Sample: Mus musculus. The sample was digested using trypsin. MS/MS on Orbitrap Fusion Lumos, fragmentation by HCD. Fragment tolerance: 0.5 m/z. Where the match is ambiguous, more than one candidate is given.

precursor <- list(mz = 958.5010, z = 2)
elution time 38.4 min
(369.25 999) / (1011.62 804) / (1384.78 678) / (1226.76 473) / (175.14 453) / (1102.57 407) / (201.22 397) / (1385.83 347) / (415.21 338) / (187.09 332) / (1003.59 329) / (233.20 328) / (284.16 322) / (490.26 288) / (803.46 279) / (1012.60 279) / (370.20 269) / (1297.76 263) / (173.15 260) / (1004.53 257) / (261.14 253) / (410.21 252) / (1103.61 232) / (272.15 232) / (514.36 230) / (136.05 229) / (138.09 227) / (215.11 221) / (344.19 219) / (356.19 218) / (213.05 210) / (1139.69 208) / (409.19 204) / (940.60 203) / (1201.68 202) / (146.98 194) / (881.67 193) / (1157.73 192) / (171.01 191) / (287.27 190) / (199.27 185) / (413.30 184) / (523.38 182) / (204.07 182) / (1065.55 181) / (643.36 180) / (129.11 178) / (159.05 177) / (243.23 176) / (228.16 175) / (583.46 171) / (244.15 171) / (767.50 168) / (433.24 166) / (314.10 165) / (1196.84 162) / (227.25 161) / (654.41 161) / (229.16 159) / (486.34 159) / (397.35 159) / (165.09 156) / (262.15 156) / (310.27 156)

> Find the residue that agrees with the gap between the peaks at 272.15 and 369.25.
The spacing of 97.10 matches proline (P), whose residue mass is 97.05.

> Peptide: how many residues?
18 residues long.

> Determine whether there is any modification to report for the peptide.
Nope.

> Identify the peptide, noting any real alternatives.
SLMTVSASQPFGELVPPR [almost certain, 99%]

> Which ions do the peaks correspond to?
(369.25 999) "y3" / (1011.62 804) "y9" / (1384.78 678) "y13" / (1226.76 473) "y11" / (175.14 453) "y1" / (1102.57 407) "unknown" / (201.22 397) "b2" / (1385.83 347) "y13 isotope" / (415.21 338) "b4-H2O" / (187.09 332) "unknown" / (1003.59 329) "unknown" / (233.20 328) "unknown" / (284.16 322) "unknown" / (490.26 288) "unknown" / (803.46 279) "unknown" / (1012.60 279) "y9 isotope" / (370.20 269) "y3 isotope" / (1297.76 263) "y12" / (173.15 260) "a2" / (1004.53 257) "unknown" / (261.14 253) "unknown" / (410.21 252) "unknown" / (1103.61 232) "unknown" / (272.15 232) "y2" / (514.36 230) "b5-H2O" / (136.05 229) "unknown" / (138.09 227) "unknown" / (215.11 221) "unknown" / (344.19 219) "unknown" / (356.19 218) "unknown" / (213.05 210) "unknown" / (1139.69 208) "y10" / (409.19 204) "unknown" / (940.60 203) "unknown" / (1201.68 202) "unknown" / (146.98 194) "unknown" / (881.67 193) "unknown" / (1157.73 192) "unknown" / (171.01 191) "unknown" / (287.27 190) "unknown" / (199.27 185) "unknown" / (413.30 184) "unknown" / (523.38 182) "unknown" / (204.07 182) "unknown" / (1065.55 181) "unknown" / (643.36 180) "unknown" / (129.11 178) "unknown" / (159.05 177) "unknown" / (243.23 176) "unknown" / (228.16 175) "unknown" / (583.46 171) "unknown" / (244.15 171) "unknown" / (767.50 168) "y7" / (433.24 166) "b4" / (314.10 165) "unknown" / (1196.84 162) "unknown" / (227.25 161) "unknown" / (654.41 161) "unknown" / (229.16 159) "unknown" / (486.34 159) "unknown" / (397.35 159) "unknown" / (165.09 156) "unknown" / (262.15 156) "unknown" / (310.27 156) "unknown"

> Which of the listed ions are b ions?
b2 and b4.